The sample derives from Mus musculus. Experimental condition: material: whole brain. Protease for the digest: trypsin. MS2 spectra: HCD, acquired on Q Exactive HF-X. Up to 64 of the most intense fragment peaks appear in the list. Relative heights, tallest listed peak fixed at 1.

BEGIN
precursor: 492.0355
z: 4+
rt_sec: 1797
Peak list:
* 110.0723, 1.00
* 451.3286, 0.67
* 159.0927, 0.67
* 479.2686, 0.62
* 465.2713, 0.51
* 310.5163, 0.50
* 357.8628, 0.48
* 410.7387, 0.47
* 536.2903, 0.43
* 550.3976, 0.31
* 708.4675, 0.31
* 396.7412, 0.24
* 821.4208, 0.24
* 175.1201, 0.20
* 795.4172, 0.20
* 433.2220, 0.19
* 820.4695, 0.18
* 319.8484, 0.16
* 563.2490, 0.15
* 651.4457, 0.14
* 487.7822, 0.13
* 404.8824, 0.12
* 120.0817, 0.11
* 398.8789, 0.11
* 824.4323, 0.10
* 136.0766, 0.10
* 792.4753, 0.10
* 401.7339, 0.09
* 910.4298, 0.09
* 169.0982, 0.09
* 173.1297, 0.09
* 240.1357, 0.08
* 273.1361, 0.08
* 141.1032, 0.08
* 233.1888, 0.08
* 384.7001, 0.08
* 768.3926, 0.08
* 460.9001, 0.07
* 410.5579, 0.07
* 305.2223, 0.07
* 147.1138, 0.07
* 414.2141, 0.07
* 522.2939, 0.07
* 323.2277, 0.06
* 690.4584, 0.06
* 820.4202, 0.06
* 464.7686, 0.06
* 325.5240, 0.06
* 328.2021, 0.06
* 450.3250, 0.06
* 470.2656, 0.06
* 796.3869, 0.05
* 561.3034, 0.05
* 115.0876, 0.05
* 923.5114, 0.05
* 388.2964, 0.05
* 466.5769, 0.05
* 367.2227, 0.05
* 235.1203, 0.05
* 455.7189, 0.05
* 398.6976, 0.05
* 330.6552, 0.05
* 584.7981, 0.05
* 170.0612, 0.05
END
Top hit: (+304.21)-R(+14.02)GGSGSHNWGTVK(+304.21), 0.85
Mods: a TMTpro tag on the N-terminus, methylation on R1 and a TMTpro tag on K13; Elemental formula: C73[13C]14H139N23[15N]4O24; Protein match: SERPINE1 mRNA-binding protein 1 (Serbp1, Q9CY58); Residues: 216-228; Species: Mus musculus; Neutral mass: 1964.113 Da; Order not fixed by the main ion series: R1-G5
Peak identities: immonium H at 110.0723; y1 at 451.3286; immonium W at 159.0927; b7++ at 479.2686; b8+++ at 357.8628; b6++ at 410.7387; b8++ at 536.2903; y2 at 550.3976; y4 at 708.4675; b6 at 820.4695; b7+++ at 319.8484; y3 at 651.4457; precursor-NH3++++ at 487.7822; a6 at 792.4753; b6-H2O++ at 401.7339; y4-H2O at 690.4584; b7-H2O++ at 470.2656; b5++ at 367.2227